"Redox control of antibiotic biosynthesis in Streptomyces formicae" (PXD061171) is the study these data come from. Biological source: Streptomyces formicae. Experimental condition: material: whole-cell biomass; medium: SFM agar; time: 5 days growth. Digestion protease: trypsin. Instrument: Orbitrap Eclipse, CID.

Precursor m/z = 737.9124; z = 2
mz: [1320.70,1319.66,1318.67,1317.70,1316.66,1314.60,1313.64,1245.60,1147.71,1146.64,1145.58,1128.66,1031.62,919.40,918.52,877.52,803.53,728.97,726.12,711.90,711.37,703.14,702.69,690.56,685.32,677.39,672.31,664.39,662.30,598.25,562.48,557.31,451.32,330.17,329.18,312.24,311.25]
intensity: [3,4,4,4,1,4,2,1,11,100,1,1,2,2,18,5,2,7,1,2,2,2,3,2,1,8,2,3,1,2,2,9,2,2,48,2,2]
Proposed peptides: {"(tmtpro)-GTVQLDLDPGR": 0.90}
Mods: a TMTpro tag on the N-terminus; Formula: C57[13C]7H108N16[15N]2O21; Calculated mass: 1473.8112 Da; Matched intensity: 67%; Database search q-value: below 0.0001; From protein: Protein YobA (KY5_3983, A0A291QBC0); Observed mass: 1473.810 Da; Residues whose order the peaks leave open: G1-L5, P9-R11
Fragment matches: 329.18 y3, 557.31 y5, 672.31 y6, 918.52 b6, 1031.62 b7, 1146.64 b8, 1128.66 b8-H2O